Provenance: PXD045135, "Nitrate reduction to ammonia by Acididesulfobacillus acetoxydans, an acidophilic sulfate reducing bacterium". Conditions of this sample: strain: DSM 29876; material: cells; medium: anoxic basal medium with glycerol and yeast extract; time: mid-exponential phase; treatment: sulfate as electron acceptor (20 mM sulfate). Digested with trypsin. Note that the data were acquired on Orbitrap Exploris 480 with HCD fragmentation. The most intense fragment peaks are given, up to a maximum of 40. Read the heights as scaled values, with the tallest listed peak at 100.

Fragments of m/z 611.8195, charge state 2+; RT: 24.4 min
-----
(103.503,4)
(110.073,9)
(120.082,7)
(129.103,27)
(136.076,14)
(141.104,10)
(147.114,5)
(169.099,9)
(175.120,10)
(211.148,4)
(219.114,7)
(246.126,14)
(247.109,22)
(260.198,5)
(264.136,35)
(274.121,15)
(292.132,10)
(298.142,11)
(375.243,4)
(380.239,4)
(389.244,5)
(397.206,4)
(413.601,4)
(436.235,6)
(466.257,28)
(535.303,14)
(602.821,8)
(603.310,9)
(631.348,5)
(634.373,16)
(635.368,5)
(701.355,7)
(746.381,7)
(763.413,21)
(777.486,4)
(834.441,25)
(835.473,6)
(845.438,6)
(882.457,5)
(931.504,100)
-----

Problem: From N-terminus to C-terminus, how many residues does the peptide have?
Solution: 10 residues.

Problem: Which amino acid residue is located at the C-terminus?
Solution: Arginine, symbol R.

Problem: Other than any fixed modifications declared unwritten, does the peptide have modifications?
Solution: None.

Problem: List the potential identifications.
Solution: QYPAEVVNFR
Assignment confidence: confident, 99%

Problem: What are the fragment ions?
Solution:
y1+ 175.120
y3+ 436.235
y4+ 535.303
y5+ 634.373
y6+ 763.413
y7+ 834.441
y8+ 931.504
y8++ 466.257
b2+ 292.132
y6-NH3+ 746.381
b2-H2O+ 274.121
a2+ 264.136
prec-H2O++ 602.821
prec-NH3++ 603.310
int. PA-CO 141.104
int. PA 169.099
int. PAE 298.142
immonium F 120.082
immonium Y 136.076

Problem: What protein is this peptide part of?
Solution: ATP-grasp 4 super protein (DEACI_2861, A0A8S0X6B1), residues 163 to 172.

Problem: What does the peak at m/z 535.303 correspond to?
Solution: At m/z 535.303 the ion is y4+, which denotes the last 4 residues (VNFR), charge 1+.

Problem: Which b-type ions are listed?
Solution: b2.

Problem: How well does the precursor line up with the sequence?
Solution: We calculate m/z 611.8144, so the error is +8.4 ppm.